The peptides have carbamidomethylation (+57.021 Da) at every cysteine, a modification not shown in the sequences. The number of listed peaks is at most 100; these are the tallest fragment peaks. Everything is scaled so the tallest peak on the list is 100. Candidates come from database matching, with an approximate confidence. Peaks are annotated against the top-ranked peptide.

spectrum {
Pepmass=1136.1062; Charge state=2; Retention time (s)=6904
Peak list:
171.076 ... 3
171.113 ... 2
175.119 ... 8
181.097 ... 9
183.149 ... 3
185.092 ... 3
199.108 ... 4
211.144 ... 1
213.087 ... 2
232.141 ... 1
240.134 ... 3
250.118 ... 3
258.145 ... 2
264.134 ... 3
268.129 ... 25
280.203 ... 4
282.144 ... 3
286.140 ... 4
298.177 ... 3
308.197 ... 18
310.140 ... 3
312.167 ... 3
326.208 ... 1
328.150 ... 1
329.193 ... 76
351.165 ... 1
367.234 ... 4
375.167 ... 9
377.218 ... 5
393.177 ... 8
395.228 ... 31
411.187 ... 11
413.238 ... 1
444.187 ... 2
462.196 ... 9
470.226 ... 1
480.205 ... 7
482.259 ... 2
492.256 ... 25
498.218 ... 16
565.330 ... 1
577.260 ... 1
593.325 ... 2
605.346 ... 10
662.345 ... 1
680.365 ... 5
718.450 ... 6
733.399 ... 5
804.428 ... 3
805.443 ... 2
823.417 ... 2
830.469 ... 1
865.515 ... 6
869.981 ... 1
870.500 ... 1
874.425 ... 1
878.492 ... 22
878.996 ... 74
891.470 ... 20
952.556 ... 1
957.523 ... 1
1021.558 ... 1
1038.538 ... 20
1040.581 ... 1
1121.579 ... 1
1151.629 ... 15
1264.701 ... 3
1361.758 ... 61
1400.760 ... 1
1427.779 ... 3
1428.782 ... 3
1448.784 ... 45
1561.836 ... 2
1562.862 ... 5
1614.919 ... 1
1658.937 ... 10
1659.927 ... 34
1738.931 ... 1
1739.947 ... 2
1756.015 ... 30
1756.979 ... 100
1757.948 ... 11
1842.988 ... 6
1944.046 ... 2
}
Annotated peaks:
internal TP-28 171.113
y1 175.119
internal TP-18 181.097
internal PI-28 183.149
internal SP 185.092
internal TP 199.108
internal PI 211.144
b2-18 213.087
y2 232.141
internal SPP-18 264.134
internal PTS-18 268.129
internal SPP 282.144
internal PTS 286.140
internal PIS 298.177
internal PPI 308.197
b3-18 310.140
y3-17 312.167
b3 328.150
y3 329.193
internal SPPI 395.228
b4-18 411.187
y4 492.256
b5-18 498.218
internal PTSPPI 593.325
y5 605.346
y6 733.399
y7 804.428
b8 823.417
y16-17^2 869.981
y16^2 878.492
y8 891.470
y9 1038.538
y10 1151.629
y11 1264.701
y12 1361.758
y13 1448.784
y15 1658.937
y16-17 1738.931
y16-17 M+1 1739.947
y17 1842.988
y18 1944.046
Match: [Acetyl]-STPTSPPISPLLFSAQLYPGR (0.99)
PTMs: acetylation on the N-terminus | Monoisotopic mass: 2270.1947 Da | Precursor mass error: +1.4 ppm | Explained intensity: 57% | Cleavages seen: 17 of 20 | Protein match: Uncharacterized protein (SMACR_00206, A0A8S9A4A3) | Order not fixed by the main ion series: S1-P3, P7-I8

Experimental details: The sample analysed here came from Sordaria macrospora. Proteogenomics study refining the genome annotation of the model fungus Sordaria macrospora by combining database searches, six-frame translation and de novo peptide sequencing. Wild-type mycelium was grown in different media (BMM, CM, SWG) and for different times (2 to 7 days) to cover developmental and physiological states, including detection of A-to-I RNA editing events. Conditions of this sample: strain: R19027 (wild type); genotype: wild type; genome: PRJNA391581; material: mycelium; time: 7 days; medium: BMM liquid medium; method: trypsin digestion, pH 8. enzyme=trypsin.